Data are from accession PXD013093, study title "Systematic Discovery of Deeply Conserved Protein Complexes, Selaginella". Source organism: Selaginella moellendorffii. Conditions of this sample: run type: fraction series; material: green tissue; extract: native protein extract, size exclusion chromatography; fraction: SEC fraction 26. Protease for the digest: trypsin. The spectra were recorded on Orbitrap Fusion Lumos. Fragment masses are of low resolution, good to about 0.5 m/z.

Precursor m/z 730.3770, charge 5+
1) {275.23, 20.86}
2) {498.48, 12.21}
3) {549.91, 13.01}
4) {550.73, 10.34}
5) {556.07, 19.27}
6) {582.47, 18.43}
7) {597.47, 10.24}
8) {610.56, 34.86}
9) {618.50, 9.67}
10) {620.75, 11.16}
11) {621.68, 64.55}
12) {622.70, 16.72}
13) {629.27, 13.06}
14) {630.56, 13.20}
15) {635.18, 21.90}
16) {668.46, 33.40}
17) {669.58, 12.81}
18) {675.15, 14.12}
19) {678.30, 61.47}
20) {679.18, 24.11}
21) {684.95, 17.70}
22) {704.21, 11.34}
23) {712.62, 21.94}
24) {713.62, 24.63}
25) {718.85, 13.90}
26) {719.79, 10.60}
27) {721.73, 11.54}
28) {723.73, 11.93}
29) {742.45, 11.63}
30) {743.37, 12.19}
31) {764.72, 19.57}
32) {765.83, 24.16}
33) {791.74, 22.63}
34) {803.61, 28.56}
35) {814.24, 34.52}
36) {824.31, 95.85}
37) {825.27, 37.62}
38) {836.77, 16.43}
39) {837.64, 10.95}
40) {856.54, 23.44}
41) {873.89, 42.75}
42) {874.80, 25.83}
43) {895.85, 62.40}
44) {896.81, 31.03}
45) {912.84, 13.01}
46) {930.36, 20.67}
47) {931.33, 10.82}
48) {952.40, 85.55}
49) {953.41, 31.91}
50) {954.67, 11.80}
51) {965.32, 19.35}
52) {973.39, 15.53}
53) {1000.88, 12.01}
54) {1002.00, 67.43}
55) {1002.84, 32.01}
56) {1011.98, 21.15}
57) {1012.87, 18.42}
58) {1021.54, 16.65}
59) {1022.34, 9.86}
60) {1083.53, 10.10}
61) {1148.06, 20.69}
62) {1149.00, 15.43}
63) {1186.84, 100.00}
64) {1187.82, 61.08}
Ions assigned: y9++ at 556.07, y12++ at 742.45, y15++ at 930.36, y16++ at 1011.98, b14++ at 814.24, b15++ at 895.85, b15+++ at 597.47, b16++ at 952.40, b16+++ at 635.18, b17++ at 1002.00, b17+++ at 668.46, b19++ at 1148.06, y8++ or b4 at 498.48, b18++ or b27+++ at 1083.53
Call: DIIRPPSKDEFNDVYIVYELMDTDLHQIIR [very likely]
Formula: C164H255N41O51S
Monoisotopic mass: 3646.8341 Da
Matched intensity: 26%
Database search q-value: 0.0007
Source protein: Mitogen-activated protein kinase (MPK4-2, D8RZE3)
Observed mass: 3646.849 Da
Order not shown by the fragments: D1-V14, L20-M21, D22-R30